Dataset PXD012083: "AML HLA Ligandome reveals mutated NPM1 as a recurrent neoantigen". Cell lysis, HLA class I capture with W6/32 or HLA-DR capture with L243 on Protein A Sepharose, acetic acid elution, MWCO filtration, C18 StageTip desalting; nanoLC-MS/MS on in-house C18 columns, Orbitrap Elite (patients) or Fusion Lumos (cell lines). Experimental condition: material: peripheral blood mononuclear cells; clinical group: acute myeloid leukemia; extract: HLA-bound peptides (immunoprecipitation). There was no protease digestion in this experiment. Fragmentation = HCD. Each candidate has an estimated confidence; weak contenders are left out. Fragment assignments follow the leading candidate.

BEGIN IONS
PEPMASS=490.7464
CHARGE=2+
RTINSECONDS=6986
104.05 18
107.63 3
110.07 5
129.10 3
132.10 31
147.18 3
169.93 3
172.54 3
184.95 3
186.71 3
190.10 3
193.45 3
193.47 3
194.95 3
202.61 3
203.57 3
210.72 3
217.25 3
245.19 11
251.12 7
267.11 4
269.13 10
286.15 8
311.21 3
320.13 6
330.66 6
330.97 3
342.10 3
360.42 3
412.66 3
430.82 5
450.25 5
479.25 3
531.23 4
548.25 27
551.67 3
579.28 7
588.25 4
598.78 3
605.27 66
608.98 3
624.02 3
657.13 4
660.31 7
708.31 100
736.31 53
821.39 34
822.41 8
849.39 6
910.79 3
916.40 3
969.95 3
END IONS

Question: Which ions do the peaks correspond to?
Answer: 132.10 (y1) | 245.19 (y2) | 286.15 (b2) | 548.25 (b4) | 605.27 (b5) | 736.31 (b6) | 849.39 (b7) | 269.13 (b2-NH3) | 531.23 (b4-NH3) | 588.25 (b5-NH3) | 708.31 (a6) | 821.39 (a7) | 320.13 (internal FDG) | 104.05 (Imm-M)

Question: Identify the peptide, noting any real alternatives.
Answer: ERFDGMLL [almost certain, 99%]